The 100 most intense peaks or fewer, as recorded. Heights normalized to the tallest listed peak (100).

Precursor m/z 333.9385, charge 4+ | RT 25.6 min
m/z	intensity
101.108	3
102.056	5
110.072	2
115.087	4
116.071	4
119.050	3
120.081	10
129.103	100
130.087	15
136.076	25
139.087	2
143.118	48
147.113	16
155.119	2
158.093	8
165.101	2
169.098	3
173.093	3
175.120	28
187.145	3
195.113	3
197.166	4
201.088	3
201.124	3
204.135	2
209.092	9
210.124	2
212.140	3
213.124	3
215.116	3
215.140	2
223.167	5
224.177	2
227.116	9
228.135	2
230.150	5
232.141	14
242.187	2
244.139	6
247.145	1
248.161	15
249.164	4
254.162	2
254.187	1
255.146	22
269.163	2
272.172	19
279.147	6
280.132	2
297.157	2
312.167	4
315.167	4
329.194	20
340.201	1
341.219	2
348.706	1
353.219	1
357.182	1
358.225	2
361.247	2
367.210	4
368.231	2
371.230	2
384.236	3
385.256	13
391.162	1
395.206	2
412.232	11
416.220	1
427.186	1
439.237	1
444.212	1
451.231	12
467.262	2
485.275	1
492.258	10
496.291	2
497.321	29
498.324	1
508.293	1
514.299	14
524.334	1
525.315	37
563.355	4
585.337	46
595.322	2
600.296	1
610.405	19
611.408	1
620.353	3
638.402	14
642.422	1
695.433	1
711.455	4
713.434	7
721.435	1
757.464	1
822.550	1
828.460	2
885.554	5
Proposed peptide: KIENDLKYPGR
Estimated confidence: 0.99
PTMs: none; Precursor error: +3.9 ppm; Intensity explained: 18%; Backbone bonds with an ion: 9 of 10; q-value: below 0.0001; Order taken from the database: K1-I2
Interpreted peaks: 101.11 a1, 102.06 imm. E, 136.08 imm. Y, 158.09 y1-NH3, 165.10 y3++, 175.12 y1, 215.12 y2-NH3, 224.18 b2-H2O, 232.14 y2, 242.19 b2, 312.17 y3-NH3, 329.19 y3, 353.22 b3-H2O, 371.23 b3, 416.22 y7-NH3++, 467.26 b4-H2O, 485.28 b4, 492.26 y4, 600.30 b5, 620.35 y5
Probable co-eluting peptide: GIDKAELPR, charge 3, m/z 333.53; its peaks: 272.17 y2, 385.26 y3, 514.30 y4, 585.34 y5, 713.43 y6, 828.46 y7

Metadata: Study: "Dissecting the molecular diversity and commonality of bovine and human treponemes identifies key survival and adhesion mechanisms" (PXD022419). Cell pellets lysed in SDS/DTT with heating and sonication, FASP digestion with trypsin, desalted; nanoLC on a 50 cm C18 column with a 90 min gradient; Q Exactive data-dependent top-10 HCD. Recorded for this sample: material: cell pellet. The sample was digested using trypsin. Spectra from Q Exactive.